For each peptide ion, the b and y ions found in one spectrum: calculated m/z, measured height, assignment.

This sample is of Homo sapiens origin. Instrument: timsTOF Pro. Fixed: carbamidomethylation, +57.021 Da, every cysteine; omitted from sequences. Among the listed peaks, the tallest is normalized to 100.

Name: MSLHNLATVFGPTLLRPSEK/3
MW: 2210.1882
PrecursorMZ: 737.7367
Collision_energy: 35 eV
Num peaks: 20
460.240 44 y(4)
469.223 100 b(4)
520.809 90 y(9)^2
549.319 62 y(10)^2
583.266 28 b(5)
616.341 27 y(5)
622.854 54 y(11)^2
696.350 46 b(6)
722.912 12 y(13)^2
729.425 12 y(6)
758.430 39 y(14)^2
767.387 33 b(7)
814.972 11 y(15)^2
842.509 28 y(7)
868.435 17 b(8)
940.523 30 y(17)^2
967.503 12 b(9)
1040.610 15 y(9)
1097.631 43 y(10)
1244.700 15 y(11)

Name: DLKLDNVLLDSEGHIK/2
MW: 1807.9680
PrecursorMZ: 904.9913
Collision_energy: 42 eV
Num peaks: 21
229.118 60 b(2)
260.197 38 y(2)
357.213 36 b(3)
454.277 87 y(4)
470.297 94 b(4)
585.324 13 b(5)
670.352 13 y(6)
699.367 12 b(6)
785.379 73 y(7)
798.436 24 b(7)
898.463 61 y(8)
911.520 74 b(8)
1011.547 100 y(9)
1024.604 32 b(9)
1110.615 56 y(10)
1139.631 12 b(10)
1224.658 17 y(11)
1226.663 65 b(11)
1339.685 32 y(12)
1452.769 51 y(13)
1580.864 13 y(14)

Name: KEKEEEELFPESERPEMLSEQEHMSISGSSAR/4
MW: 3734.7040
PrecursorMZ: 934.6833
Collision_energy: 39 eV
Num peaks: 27
258.145 24 b(2)
386.240 36 b(3)
420.220 52 y(4)
477.242 41 y(5)
515.282 43 b(4)
516.748 25 y(10)^2
564.274 49 y(6)
581.785 13 b(9)^2
644.325 10 b(5)
645.299 27 y(12)^2
677.358 20 y(7)
764.390 44 y(8)
773.368 35 b(6)
895.430 10 y(9)
902.410 10 b(7)
929.447 35 b(15)^2
988.446 80 y(18)^2
993.968 34 b(16)^2
1015.494 24 b(8)
1032.489 25 y(10)
1161.532 67 y(11)
1162.563 18 b(9)
1174.534 100 y(21)^2
1224.068 20 b(20)^2
1287.582 23 y(23)^2
1288.097 9 b(21)^2
1475.690 9 b(12)

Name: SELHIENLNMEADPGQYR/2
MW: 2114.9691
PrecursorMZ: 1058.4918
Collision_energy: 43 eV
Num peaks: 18
217.082 27 b(2)
338.182 25 y(2)
467.225 44 b(4)
580.309 30 b(5)
620.315 100 y(5)
709.352 4 b(6)
735.342 16 y(6)
806.379 28 y(7)
823.394 35 b(7)
935.422 16 y(8)
936.479 24 b(8)
1050.521 5 b(9)
1066.462 5 y(9)
1181.562 4 b(10)
1293.589 5 y(11)
1310.604 21 b(11)
1496.669 15 b(13)
1536.675 11 y(13)

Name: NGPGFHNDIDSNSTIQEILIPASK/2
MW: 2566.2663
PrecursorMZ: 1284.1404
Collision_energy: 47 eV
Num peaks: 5
402.235 55 y(4)
515.319 100 y(5)
610.273 54 b(6)
870.529 28 y(8)
1154.486 63 b(11)

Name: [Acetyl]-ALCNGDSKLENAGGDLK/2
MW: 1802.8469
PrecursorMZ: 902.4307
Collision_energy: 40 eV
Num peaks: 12
227.139 100 b(2)
260.197 86 y(2)
375.224 87 y(3)
387.170 28 b(3)
489.267 36 y(5)
558.234 14 b(5)
560.304 45 y(6)
674.347 55 y(7)
916.473 13 y(9)
1001.472 47 b(9)
1131.600 28 y(11)
1417.692 82 y(14)

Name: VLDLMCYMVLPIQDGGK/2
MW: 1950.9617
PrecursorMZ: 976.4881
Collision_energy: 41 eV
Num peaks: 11
328.187 32 b(3)
376.183 49 y(4)
441.271 61 b(4)
504.241 32 y(5)
572.311 58 b(5)
714.378 100 y(7)
732.342 14 b(6)
827.462 69 y(8)
895.405 61 b(7)
926.531 72 y(9)
1220.634 48 y(11)

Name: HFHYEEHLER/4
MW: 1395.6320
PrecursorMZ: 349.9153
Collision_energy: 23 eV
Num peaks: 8
304.162 100 y(2)
417.246 94 y(3)
422.194 38 b(3)
554.305 51 y(4)
683.347 75 y(5)
714.299 45 b(5)
812.390 83 y(6)
975.453 42 y(7)

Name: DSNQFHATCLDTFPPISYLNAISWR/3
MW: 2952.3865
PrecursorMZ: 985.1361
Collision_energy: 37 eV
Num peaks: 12
448.230 64 y(3)
587.751 8 b(10)^2
632.352 50 y(5)
660.359 19 y(11)^2
708.885 100 y(12)^2
746.394 15 y(6)
859.478 26 y(7)
922.917 48 b(16)^2
1104.507 23 b(19)^2
1109.574 45 y(9)
1197.047 26 b(21)^2
1319.711 7 y(11)

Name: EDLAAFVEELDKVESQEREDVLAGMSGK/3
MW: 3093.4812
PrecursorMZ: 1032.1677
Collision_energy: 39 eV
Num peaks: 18
358.161 94 b(3)
429.198 20 b(4)
479.228 16 y(5)
500.235 100 b(5)
550.265 19 y(6)
647.304 78 b(6)
730.369 16 b(13)^2
746.372 84 b(7)
762.418 16 y(8)
875.415 53 b(8)
931.967 39 y(17)^2
1109.529 88 b(19)^2
1110.544 70 y(20)^2
1167.043 38 b(20)^2
1216.577 17 b(21)^2
1224.600 86 y(22)^2
1232.568 77 b(11)
1298.134 17 y(23)^2

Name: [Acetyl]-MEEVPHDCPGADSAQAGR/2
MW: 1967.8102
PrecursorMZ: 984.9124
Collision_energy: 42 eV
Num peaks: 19
303.101 100 b(2)
303.178 35 y(3)
431.236 30 y(4)
432.144 96 b(3)
502.273 34 y(5)
531.212 48 b(4)
589.305 79 y(6)
628.265 29 b(5)
704.332 12 y(7)
765.324 29 b(6)
775.369 42 y(8)
832.391 24 y(9)
880.351 46 b(7)
929.444 45 y(10)
1040.381 24 b(8)
1089.474 13 y(11)
1204.501 12 y(12)
1380.520 30 b(12)
1438.613 25 y(14)

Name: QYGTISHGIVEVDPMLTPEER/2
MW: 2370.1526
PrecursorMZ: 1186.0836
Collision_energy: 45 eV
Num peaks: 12
292.129 13 b(2)
450.198 38 b(4)
530.257 33 y(4)
631.305 29 y(5)
650.314 20 b(6)
787.373 13 b(7)
844.395 19 b(8)
957.479 5 b(9)
972.482 25 y(8)
1087.509 5 y(9)
1185.590 5 b(11)
1186.577 100 y(10)

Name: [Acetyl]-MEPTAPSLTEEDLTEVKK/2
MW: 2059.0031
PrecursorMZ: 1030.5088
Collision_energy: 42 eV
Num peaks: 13
275.208 49 y(2)
303.101 100 b(2)
400.154 46 b(3)
501.201 42 b(4)
503.319 19 y(4)
572.238 46 b(5)
604.366 17 y(5)
717.451 47 y(6)
832.477 17 y(7)
961.520 34 y(8)
1090.563 17 y(9)
1488.779 75 y(13)
1559.816 20 y(14)

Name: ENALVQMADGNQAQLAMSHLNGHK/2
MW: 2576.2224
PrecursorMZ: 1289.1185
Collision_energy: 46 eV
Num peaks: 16
315.130 28 b(3)
341.193 19 y(3)
428.214 71 b(4)
455.236 32 y(4)
527.282 33 b(5)
568.320 68 y(5)
655.341 27 b(6)
705.379 15 y(6)
786.381 72 b(7)
792.411 100 y(7)
972.445 57 b(9)
994.489 13 y(9)
1029.467 57 b(10)
1107.573 59 y(10)
1271.568 76 b(12)
1605.791 29 y(15)